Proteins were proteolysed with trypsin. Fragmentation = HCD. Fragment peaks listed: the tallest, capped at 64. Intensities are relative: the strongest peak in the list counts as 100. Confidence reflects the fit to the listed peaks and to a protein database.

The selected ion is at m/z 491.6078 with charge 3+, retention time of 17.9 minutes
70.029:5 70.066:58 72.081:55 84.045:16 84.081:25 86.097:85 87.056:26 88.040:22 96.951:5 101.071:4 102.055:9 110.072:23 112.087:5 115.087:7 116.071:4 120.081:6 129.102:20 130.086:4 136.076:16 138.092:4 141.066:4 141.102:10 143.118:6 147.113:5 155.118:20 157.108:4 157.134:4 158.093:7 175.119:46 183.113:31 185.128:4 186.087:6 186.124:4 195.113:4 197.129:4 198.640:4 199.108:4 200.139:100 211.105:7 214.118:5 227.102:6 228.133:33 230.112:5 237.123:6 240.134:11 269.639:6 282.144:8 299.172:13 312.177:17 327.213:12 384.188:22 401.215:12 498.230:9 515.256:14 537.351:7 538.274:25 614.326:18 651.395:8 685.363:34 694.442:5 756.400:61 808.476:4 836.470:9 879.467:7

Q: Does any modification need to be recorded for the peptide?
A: No modification to report.

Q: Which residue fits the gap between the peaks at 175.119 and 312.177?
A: For a gap of 137.058, the match is histidine (H), with residue mass 137.059.

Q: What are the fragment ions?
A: 70.066 is immonium P | 72.081 is immonium V | 84.045 is immonium E-H2O | 86.097 is immonium L/I | 87.056 is immonium N | 102.055 is immonium E | 110.072 is immonium H | 112.087 is immonium R-NH3 | 157.108 is y1-H2O+ | 158.093 is y1-NH3+ | 175.119 is y1+ | 269.639 is y4++ | 312.177 is y2+ | 327.213 is b3+ | 537.351 is b5+ | 538.274 is y4+ | 614.326 is y11-H2O++ | 651.395 is b6+ | 808.476 is a8+ | 836.470 is b8+

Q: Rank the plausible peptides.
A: ARVPLNANVPEHR (confidence 99%)
Likely interfering peptide: NLAAVNPER/2 at m/z 492.27, with 228.133 is b2+ | 299.172 is b3+ | 401.215 is y3+ | 515.256 is y4+ | 685.363 is y6+ | 756.400 is y7+